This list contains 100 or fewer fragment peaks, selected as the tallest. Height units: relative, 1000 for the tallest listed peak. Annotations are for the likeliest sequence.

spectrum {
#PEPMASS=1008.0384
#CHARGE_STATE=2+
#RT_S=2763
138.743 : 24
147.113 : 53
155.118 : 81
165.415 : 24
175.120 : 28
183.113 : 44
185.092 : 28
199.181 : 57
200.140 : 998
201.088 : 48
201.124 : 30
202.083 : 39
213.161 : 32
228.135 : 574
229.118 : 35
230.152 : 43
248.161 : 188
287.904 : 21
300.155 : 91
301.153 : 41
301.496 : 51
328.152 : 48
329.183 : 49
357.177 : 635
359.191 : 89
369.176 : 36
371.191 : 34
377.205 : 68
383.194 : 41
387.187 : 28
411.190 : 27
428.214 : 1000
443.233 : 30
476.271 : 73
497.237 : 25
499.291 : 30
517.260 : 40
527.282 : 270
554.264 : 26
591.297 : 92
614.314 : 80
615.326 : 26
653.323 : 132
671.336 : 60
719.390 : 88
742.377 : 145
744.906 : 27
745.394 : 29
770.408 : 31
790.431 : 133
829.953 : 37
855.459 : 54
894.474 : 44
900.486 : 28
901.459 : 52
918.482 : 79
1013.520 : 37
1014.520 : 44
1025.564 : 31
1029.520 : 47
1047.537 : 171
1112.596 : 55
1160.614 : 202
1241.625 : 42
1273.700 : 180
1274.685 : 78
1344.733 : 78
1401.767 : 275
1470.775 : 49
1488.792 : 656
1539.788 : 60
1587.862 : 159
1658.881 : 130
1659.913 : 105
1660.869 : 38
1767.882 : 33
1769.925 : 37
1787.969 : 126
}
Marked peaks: 147.113 (y1), 248.161 (y2), 377.205 (y3), 476.271 (y4), 591.297 (y5), 719.390 (y6), 790.431 (y7), 918.482 (y8), 1047.537 (y9), 1160.614 (y10), 1273.700 (y11), 1344.733 (y12), 1401.767 (y13), 1488.792 (y14), 744.906 (y14++), 1587.862 (y15), 1658.881 (y16), 829.953 (y16++), 1787.969 (y17), 894.474 (y17++), 228.135 (b2), 357.177 (b3), 428.214 (b4), 527.282 (b5), 614.314 (b6), 671.336 (b7), 742.377 (b8), 855.459 (b9), 1539.788 (b15), 770.408 (b15++), 230.152 (y2-H2O), 359.191 (y3-H2O), 900.486 (y8-H2O), 901.459 (y8-NH3), 1029.520 (y9-H2O), 1470.775 (y14-H2O), 1769.925 (y17-H2O), 653.323 (b7-H2O), 200.140 (a2), 329.183 (a3), 499.291 (a5), 201.088 (internal EA), 201.124 (internal VE-CO), 229.118 (internal VE), 300.155 (internal VEA), 371.191 (internal LEQ), 387.187 (internal EAVS)
Match: (cam)-AVEAVSGALLEQAKDVETK
Confidence: more likely than not

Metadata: The biological source of the sample is Streptomyces peucetius subsp. caesius. Enzyme: trypsin. Measured on Q Exactive HF (HCD).